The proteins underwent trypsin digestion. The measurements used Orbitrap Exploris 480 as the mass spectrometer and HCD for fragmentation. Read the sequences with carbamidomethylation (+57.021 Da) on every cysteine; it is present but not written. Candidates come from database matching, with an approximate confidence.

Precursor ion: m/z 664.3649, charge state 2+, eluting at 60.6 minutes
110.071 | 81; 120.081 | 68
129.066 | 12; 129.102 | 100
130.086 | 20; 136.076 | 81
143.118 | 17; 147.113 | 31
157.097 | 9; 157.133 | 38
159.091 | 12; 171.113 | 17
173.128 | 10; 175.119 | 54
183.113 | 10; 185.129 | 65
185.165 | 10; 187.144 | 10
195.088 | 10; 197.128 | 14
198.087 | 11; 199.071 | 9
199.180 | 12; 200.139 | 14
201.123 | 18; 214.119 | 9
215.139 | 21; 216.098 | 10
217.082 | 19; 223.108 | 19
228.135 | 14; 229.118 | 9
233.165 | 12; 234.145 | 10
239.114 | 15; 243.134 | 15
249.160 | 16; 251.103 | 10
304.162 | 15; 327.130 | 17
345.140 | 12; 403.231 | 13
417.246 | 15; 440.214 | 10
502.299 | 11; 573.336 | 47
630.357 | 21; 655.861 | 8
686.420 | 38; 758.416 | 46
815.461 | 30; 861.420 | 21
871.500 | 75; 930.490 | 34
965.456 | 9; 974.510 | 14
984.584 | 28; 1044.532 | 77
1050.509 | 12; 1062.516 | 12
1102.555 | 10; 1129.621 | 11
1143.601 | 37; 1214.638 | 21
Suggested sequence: IAVNDELGVLER
Estimated confidence: confident
Modifications: none; Elemental formula: C57H98N16O20; Theoretical neutral mass: 1326.7143 Da; Bond coverage: 10 of 11; Precursor neutral mass: 1326.715 Da; Residues whose order the peaks leave open: G8-V9
Annotated peaks: 157.133 a2 | 175.119 y1 | 185.129 b2 | 304.162 y2 | 417.246 y3 | 573.336 y5 | 686.420 y6 | 815.461 y7 | 930.490 y8 | 1044.532 y9 | 1143.601 y10 | 1214.638 y11